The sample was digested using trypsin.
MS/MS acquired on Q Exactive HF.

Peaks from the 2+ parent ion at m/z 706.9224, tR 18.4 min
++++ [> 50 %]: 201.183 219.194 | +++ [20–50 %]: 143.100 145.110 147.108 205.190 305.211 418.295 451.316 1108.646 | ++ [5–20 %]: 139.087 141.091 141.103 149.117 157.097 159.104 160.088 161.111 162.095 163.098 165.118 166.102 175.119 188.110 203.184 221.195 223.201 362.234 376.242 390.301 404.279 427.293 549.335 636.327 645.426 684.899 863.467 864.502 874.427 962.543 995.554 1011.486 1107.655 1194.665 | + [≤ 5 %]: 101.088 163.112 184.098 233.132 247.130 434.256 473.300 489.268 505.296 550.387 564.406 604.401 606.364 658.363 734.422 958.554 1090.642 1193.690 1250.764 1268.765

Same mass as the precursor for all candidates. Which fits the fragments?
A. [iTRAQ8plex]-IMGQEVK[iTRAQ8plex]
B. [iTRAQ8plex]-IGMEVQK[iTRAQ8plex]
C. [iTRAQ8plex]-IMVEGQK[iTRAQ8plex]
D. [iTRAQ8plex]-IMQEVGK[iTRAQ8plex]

The answer is A. b and y ion matches: 10 for A, 5 for B, 6 for C and 6 for D.

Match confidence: high, 99%
What each peak is: {"390.301": "a1", "418.295": "b1", "451.316": "y1", "489.268": "y6-H2O 2+", "549.335": "b2", "550.387": "y2", "606.364": "b3", "734.422": "b4", "863.467": "b5", "864.502": "y5", "962.543": "b6", "995.554": "y6"}